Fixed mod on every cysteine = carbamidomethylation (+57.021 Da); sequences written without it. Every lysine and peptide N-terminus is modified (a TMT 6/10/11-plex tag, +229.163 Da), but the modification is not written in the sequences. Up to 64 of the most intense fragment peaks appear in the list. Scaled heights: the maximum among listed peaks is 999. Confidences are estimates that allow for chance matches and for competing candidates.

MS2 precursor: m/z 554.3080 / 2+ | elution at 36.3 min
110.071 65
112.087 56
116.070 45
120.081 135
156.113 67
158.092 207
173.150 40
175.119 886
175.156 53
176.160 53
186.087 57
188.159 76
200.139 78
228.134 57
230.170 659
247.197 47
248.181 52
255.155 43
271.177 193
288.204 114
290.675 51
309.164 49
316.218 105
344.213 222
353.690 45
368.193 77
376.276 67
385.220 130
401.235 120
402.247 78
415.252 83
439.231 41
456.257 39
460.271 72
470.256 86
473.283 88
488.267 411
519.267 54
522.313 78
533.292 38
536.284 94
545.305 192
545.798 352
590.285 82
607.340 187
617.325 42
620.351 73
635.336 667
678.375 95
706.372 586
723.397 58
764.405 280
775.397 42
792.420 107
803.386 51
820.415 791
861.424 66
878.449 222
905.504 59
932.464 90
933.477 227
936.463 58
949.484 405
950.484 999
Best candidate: NGSFANLR
Confidence: near certain
Mods: only the fixed ones; Molecular formula: C45[13C]4H79N14[15N]O14; Error: -1.9 ppm; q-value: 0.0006; Order not fixed by the main ion series: none
Peak identities: y1 at 175.119; y2 at 288.204; y3 at 402.247; y4 at 473.283; y5 at 620.351; y7 at 764.405; b1 at 344.213; b2 at 401.235; b3 at 488.267; b4 at 635.336; b5 at 706.372; b6 at 820.415; y1-NH3 at 158.092; y2-NH3 at 271.177; y3-NH3 at 385.220; y4-NH3 at 456.257; b3-H2O at 470.256; b4-H2O at 617.325; b6-NH3 at 803.386; a1 at 316.218; a3 at 460.271; a4 at 607.340; a5 at 678.375; a6 at 792.420; p-H2O++ at 545.305; p-NH3++ at 545.798; int AN at 186.087; int NL-CO at 200.139; int NL at 228.134; imm(R-NH3) at 112.087; imm(F) at 120.081; intact tag at 230.170

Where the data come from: The study covers Homo sapiens and Mus musculus. Recorded for this sample: method: TMT isobaric labelling, high pH reversed-phase fractionation, nanoLC-MS/MS DDA; fraction: fraction 10. The protease here was trypsin. Fragmentation = HCD.